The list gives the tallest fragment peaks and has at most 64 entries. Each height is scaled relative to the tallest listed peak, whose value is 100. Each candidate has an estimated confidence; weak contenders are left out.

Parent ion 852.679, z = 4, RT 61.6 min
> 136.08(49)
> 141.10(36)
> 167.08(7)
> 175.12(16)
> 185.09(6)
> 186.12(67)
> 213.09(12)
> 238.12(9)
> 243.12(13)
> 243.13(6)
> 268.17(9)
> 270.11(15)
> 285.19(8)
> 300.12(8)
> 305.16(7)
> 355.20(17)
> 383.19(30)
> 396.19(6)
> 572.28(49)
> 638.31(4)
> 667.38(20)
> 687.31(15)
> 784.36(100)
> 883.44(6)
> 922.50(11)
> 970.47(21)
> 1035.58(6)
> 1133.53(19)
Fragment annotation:
* 136.08 = imm Y
* 167.08 = internal-PS-H2O
* 175.12 = y1
* 185.09 = internal-PS
* 186.12 = b1
* 213.09 = internal-PD
* 243.13 = internal-LE
* 268.17 = b2-NH3
* 270.11 = internal-PDG
* 285.19 = b2
* 300.12 = internal-PDS
* 305.16 = y2-NH3
* 355.20 = internal-GLPS
* 383.19 = internal-PDGL
* 572.28 = y4
* 667.38 = b6
* 687.31 = y5
* 784.36 = y6
* 883.44 = y7
* 922.50 = b9
* 970.47 = y8
* 1035.58 = b10
* 1133.53 = y9
What it could be:
* [Carbamidomethyl]-KVPDGLPSALEQLYLEHNNVYSVPDSYFR (40%)

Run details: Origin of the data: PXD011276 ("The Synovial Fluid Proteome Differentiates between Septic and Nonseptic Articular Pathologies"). The sample under study is from Equus caballus. The sample: material: synovial fluid; health: healthy; collection: post mortem, abattoir; extract: ProteoMiner low-abundance protein enrichment, on-bead tryptic digest. Protease used: trypsin. Instrument for these spectra: Q Exactive.